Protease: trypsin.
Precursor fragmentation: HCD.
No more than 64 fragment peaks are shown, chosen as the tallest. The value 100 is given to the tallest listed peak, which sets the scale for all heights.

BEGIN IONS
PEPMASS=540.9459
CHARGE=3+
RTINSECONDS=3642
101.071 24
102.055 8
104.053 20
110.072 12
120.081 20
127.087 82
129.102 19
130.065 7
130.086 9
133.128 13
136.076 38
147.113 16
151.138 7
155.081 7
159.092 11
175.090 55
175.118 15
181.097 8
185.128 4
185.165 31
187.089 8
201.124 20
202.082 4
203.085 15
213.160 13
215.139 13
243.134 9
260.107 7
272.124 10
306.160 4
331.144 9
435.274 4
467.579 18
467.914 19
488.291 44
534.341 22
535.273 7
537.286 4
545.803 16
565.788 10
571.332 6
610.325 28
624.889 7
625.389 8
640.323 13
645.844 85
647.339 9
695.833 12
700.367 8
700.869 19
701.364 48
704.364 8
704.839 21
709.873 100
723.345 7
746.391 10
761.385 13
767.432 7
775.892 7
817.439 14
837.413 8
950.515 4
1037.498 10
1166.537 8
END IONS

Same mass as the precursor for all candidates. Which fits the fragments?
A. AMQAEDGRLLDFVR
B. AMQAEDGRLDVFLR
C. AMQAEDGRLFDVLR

B

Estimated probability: 0.99
Marked peaks:
709.873	y12++
645.844	y11++
175.090	a2
701.364	y12-NH3++
488.291	y8++
610.325	y10++
101.071	immonium Q
534.341	y4
104.053	immonium M
120.081	immonium F
700.869	y12-H2O++
545.803	y9++
203.085	b2
175.118	y1
331.144	b3
102.055	immonium E
260.107	internal-MQ
535.273	p-NH3+++
537.286	y9-NH3++
435.274	y3